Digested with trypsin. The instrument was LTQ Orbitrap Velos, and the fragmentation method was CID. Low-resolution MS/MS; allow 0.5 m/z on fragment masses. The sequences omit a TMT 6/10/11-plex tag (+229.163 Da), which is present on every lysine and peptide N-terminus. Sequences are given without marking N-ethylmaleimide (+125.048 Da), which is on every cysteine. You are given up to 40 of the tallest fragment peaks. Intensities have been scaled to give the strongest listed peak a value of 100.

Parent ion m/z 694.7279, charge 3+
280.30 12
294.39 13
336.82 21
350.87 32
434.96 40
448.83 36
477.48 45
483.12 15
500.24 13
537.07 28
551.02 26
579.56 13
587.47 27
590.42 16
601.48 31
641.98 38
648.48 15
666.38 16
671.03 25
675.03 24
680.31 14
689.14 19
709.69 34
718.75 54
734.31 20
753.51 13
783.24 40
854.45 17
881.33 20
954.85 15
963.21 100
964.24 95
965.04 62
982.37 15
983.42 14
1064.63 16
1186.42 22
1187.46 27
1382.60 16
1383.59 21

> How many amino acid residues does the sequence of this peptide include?
Number of residues: 13.

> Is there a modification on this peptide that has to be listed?
No, none to report.

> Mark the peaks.
500.24	y3 +PCR
734.31	y5 +SF
881.33	y6 +F
982.37	y7 +T
1186.42	y9 +GF
1382.60	y11 +PV
587.47	b1 +K
294.39	b1++
350.87	b2++ +L
448.83	b4++ +PV
477.48	b5++ +G
551.02	b6++ +F
601.48	b7++ +T
675.03	b8++ +F
718.75	b9++ +S
954.85	b12++ +FPC
709.69	b9-H2O++
666.38	b8-NH3++ or b8-H2O++

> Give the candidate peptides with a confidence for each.
* KLPVGFTFSFPCR, 0.99

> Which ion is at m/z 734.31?
m/z 734.31, ion y5, the last 5 residues (SFPCR), charge 1+.